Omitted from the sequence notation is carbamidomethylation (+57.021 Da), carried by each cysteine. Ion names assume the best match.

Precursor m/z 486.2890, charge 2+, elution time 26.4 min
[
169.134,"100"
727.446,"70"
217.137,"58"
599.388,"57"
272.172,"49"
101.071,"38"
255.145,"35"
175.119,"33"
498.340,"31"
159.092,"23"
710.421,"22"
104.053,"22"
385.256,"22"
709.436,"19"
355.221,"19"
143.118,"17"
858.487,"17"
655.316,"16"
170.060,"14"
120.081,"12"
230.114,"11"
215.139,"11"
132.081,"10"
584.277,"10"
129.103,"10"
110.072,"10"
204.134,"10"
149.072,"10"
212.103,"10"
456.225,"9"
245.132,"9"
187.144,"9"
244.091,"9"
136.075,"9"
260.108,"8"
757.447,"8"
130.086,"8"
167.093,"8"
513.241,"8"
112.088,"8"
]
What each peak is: 101.071 = Q immonium, 104.053 = M immonium, 112.088 = R-NH3 immonium, 175.119 = y1, 187.144 = int(TL-CO), 212.103 = int(QT-H2O), 215.139 = int(TL), 217.137 = a2, 230.114 = int(QT), 245.132 = b2, 255.145 = y2-NH3, 260.108 = int(MQ), 272.172 = y2, 355.221 = y6-H2O 2+, 385.256 = y3, 456.225 = b4-H2O, 498.340 = y4, 599.388 = y5, 709.436 = y6-H2O, 710.421 = y6-NH3, 727.446 = y6, 858.487 = y7
Best match: LMQTLLPR [0.99]
Modifications: none
Theoretical neutral mass: 970.5634 Da
Mass error: +0.1 ppm
Share of listed intensity explained: 66%
Bond coverage: 7 of 7
Precursor neutral mass: 970.563 Da
Order not fixed by the main ion series: none

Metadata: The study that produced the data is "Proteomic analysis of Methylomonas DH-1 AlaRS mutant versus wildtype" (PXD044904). Taxon: Methylomonas sp. The sample: strain: DH-1; material: cells; medium: nitrate mineral salts medium with 20% methane. Digestion protease: trypsin. Fragmentation by HCD; spectra measured on Q Exactive Plus.